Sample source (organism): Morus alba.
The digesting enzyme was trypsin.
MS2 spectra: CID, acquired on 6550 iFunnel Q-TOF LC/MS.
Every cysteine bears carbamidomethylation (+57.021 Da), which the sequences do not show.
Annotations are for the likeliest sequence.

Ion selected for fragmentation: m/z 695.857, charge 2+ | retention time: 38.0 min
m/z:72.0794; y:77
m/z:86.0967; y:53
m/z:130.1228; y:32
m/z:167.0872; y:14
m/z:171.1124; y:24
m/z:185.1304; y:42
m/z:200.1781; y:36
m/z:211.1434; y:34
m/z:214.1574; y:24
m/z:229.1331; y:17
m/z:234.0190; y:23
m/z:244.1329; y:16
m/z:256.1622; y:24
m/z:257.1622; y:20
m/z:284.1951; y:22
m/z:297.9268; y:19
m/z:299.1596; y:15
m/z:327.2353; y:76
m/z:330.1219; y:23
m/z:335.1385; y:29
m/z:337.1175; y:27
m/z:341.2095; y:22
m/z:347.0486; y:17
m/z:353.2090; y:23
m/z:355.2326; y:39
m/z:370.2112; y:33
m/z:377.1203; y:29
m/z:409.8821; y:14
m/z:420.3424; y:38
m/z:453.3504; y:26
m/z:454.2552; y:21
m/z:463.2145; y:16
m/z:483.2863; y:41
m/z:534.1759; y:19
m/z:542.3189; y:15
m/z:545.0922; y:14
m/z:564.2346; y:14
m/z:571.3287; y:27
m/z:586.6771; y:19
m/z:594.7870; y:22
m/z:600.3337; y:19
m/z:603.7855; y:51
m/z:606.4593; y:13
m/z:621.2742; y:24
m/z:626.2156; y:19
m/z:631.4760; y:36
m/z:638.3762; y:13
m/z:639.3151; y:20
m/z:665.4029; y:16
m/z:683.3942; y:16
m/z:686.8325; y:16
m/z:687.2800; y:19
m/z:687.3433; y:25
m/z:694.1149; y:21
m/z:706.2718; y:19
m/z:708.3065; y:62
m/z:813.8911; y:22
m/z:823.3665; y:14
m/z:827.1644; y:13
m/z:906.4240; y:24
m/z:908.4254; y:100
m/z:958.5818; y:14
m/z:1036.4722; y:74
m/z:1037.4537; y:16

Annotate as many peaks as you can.
72.0794	imm V
86.0967	imm L/I
185.1304	b2
256.1622	b3
327.2353	a4
355.2326	b4
463.2145	y4
483.2863	b5
594.7870	y12-H2O^2
621.2742	y6
639.3151	y13^2
665.4029	b7-H2O
687.3433	precursor-NH3^2
708.3065	y7
908.4254	y9
1036.4722	y10

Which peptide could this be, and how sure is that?
IAAVQSLSGTGACR [0.99]

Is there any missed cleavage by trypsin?
It has none.